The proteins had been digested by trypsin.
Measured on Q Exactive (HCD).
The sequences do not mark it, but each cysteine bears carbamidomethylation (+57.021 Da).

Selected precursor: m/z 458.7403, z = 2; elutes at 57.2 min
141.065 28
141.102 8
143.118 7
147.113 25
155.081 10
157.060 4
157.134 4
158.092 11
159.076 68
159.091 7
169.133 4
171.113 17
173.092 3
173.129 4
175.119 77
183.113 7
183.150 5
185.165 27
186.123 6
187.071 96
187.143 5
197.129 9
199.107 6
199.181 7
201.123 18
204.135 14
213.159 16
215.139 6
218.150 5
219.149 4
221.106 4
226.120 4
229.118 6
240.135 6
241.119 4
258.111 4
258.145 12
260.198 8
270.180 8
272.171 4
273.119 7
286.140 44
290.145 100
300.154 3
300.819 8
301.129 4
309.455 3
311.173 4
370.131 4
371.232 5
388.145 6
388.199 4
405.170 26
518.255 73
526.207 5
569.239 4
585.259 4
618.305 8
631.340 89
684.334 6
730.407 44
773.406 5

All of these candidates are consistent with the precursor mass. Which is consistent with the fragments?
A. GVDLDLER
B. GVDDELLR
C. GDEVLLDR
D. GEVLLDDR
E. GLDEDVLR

D
Matched b and y ions stand at 1 for A, 1 for B, 2 for C, 8 for D and 4 for E.

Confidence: 99%
Identified fragments:
y1-17: 158.092
a2: 159.076
y1: 175.119
VL-28 internal: 185.165
b2: 187.071
EV-28 internal: 201.123
VL internal: 213.159
EV internal: 229.118
a3: 258.145
y2-17: 273.119
b3: 286.140
y2: 290.145
y3-17: 388.145
y3: 405.170
y4: 518.255
y5: 631.340
y6: 730.407